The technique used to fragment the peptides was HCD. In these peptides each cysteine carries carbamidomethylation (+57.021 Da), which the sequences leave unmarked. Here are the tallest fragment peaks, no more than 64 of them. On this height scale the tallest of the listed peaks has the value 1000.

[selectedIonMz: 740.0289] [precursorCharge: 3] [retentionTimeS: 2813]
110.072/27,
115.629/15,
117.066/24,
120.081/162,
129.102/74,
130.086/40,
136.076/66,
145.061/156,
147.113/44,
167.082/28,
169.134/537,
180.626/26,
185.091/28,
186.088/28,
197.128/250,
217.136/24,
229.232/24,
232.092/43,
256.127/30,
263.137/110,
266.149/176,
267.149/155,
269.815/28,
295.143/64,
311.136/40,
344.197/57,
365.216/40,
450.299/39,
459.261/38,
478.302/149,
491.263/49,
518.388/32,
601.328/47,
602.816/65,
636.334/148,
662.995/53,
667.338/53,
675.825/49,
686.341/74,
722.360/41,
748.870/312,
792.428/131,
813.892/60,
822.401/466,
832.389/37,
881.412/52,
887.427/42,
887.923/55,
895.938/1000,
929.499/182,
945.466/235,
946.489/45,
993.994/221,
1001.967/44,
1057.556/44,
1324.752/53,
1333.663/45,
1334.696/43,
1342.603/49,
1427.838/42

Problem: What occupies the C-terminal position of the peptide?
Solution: K (lysine).

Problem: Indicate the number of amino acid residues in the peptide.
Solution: The peptide is 19 residues long.

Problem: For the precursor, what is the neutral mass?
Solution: With 1.00728 as the proton mass, (m/z − 1.00728) × 3 = 2217.065 Da.

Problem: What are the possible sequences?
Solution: SGSPVFFYEFQHRPSSFAK (confidence 99%)

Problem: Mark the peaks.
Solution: 147.113 -> y1; 365.216 -> y3; 636.334 -> y6; 792.428 -> y7; 929.499 -> y8; 1057.556 -> y9; 602.816 -> y10++; 1333.663 -> y11; 667.338 -> y11++; 748.870 -> y12++; 822.401 -> y13++; 895.938 -> y14++; 945.466 -> y15++; 993.994 -> y16++; 662.995 -> y16+++; 145.061 -> b2; 232.092 -> b3; 722.360 -> b7; 129.102 -> y1-H2O; 130.086 -> y1-NH3; 813.892 -> y13-NH3++; 887.427 -> y14-NH3++; 311.136 -> b4-H2O; 117.066 -> a2; 167.082 -> int(SP-H2O); 169.134 -> int(PV-CO); 185.091 -> int(SP); 197.128 -> int(PV); 267.149 -> int(FF-CO); 295.143 -> int(FF); 344.197 -> int(PVF); 491.263 -> int(PVFF); 110.072 -> immonium H; 120.081 -> immonium F; 136.076 -> immonium Y; 887.923 -> y14-NH3++ iso1